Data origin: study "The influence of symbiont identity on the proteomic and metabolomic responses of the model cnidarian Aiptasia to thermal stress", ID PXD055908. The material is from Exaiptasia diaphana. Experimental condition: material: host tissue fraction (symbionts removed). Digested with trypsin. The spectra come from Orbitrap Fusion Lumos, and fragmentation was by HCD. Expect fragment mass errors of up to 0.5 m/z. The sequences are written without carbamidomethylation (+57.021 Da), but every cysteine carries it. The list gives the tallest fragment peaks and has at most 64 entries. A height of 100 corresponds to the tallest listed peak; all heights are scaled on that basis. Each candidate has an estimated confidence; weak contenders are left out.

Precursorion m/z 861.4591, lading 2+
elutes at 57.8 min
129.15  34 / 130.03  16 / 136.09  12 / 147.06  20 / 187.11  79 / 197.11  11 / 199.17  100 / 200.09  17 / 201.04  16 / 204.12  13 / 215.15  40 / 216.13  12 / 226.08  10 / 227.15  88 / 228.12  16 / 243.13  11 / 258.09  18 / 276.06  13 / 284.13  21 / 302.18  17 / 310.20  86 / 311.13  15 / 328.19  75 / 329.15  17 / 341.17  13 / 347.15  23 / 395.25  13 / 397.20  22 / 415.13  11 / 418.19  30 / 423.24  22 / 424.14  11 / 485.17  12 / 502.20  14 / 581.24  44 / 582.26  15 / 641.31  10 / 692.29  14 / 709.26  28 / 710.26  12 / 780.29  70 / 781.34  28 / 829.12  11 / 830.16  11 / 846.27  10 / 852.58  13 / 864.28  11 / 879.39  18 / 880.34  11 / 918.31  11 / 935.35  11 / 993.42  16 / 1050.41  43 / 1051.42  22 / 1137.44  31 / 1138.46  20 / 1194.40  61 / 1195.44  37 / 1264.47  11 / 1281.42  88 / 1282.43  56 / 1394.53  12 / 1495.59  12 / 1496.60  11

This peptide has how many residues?
Peptide length = 17 residues.

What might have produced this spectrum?
IITISGSGNVAQYAAEK
Assignment confidence: 0.99

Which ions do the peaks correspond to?
147.06 y1 +K, 276.06 y2 +E, 347.15 y3 +A, 418.19 y4 +A, 581.24 y5 +Y, 709.26 y6 +Q, 780.29 y7 +A, 879.39 y8 +V, 993.42 y9 +N, 1050.41 y10 +G, 1137.44 y11 +S, 1194.40 y12 +G, 1281.42 y13 +S, 641.31 y13²⁺, 1394.53 y14 +I, 1495.59 y15 +T, 227.15 b2 +II, 328.19 b3 +T, 129.15 y1-H2O, 258.09 y2-H2O, 692.29 y6-NH3, 1264.47 y13-NH3, 310.20 b3-H2O, 423.24 b4-H2O, 199.17 a2, 852.58 p-H2O²⁺, 136.09 Imm-Y, 582.26 y5+i, 710.26 y6+i, 781.34 y7+i, 880.34 y8+i, 1051.42 y10+i, 1138.46 y11+i, 1195.44 y12+i, 1282.43 y13+i, 1496.60 y15+i